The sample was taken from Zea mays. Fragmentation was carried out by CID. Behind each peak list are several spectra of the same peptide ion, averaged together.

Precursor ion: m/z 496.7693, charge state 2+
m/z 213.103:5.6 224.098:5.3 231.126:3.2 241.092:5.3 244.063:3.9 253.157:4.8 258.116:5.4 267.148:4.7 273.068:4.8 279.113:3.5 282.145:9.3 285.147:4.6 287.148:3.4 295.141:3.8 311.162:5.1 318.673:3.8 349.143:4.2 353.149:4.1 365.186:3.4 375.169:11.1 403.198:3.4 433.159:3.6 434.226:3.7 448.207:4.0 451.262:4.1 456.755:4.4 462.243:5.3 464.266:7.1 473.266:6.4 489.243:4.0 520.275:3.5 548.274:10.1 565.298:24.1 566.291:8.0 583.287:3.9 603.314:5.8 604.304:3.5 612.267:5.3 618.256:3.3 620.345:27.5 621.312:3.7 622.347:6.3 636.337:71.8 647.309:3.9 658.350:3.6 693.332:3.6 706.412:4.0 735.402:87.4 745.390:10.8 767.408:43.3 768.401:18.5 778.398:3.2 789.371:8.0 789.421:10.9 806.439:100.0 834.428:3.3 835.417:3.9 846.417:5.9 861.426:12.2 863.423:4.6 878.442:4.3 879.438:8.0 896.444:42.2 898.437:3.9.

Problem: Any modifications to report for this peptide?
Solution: No, none to report.

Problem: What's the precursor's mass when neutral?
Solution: From (m/z − 1.00728) × 2 we get 991.524 Da.

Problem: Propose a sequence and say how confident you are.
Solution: WAVANYLR
Estimated probability: 99%

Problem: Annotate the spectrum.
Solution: 806.439 (y7) | 735.402 (y6) | 636.337 (y5) | 565.298 (y4) | 789.421 (y7-NH3) | 548.274 (y4-NH3) | 566.291 (y4 13C) | 258.116 (b2) | 285.147 (int VAN) | 349.143 (int ANY) | 451.262 (y3) | 448.207 (int VANY) | 318.673 (y5++) | 434.226 (y3-NH3)

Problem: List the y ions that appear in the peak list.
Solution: y3, y4, y5, y6 and y7.